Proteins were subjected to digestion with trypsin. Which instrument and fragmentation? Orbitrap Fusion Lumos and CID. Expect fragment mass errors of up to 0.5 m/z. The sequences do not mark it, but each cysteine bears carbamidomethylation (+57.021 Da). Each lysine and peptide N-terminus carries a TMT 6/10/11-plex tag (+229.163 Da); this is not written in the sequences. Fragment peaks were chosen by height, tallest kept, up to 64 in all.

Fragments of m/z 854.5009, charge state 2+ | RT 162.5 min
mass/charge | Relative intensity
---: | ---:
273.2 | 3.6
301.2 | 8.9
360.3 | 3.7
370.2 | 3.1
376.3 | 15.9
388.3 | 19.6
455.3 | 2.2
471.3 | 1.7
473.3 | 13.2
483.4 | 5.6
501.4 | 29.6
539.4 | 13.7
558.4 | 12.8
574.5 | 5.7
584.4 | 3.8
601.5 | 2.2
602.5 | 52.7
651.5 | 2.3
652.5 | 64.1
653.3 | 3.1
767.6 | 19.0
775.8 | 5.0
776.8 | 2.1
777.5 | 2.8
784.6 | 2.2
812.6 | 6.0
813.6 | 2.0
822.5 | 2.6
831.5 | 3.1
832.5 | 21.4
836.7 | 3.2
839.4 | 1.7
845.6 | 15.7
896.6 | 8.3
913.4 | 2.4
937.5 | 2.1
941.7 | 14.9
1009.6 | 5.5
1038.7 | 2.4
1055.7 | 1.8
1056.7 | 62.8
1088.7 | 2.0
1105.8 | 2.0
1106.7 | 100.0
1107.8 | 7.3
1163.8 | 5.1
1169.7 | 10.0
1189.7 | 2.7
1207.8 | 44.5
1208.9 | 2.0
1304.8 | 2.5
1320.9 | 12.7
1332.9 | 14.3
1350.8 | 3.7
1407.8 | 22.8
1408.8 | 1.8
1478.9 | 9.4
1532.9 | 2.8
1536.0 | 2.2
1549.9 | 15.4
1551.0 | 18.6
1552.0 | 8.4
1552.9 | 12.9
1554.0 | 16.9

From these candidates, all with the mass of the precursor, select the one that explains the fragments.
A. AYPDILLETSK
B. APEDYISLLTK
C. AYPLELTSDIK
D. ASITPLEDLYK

ASITPLEDLYK, listed as D. For the b and y ions, the match counts are 5 for A, 4 for B, 5 for C and 19 for D.

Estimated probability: 99%
Identified fragments: a1+ 273.2 | b1+ 301.2 | a2+ 360.3 | b2-H2O+ 370.2 | y1+ 376.3 | b2+ 388.3 | a3+ 473.3 | b3-H2O+ 483.4 | b3+ 501.4 | y2+ 539.4 | a4+ 574.5 | b4-H2O+ 584.4 | b4+ 602.5 | y3+ 652.5 | y3+ isotope 653.3 | y4+ 767.6 | a6+ 784.6 | b6+ 812.6 | b6+ isotope 813.6 | prec-H2O++ 845.6 | y5+ 896.6 | b7+ 941.7 | y6+ 1009.6 | b8-H2O+ 1038.7 | b8+ 1056.7 | y7-H2O+ 1088.7 | y7+ 1106.7 | y7+ isotope 1107.8 | b9+ 1169.7 | y8-H2O+ 1189.7 | y8+ 1207.8 | y8+ isotope 1208.9 | a10+ 1304.8 | y9+ 1320.9 | b10+ 1332.9 | y10+ 1407.8 | y10+ isotope 1408.8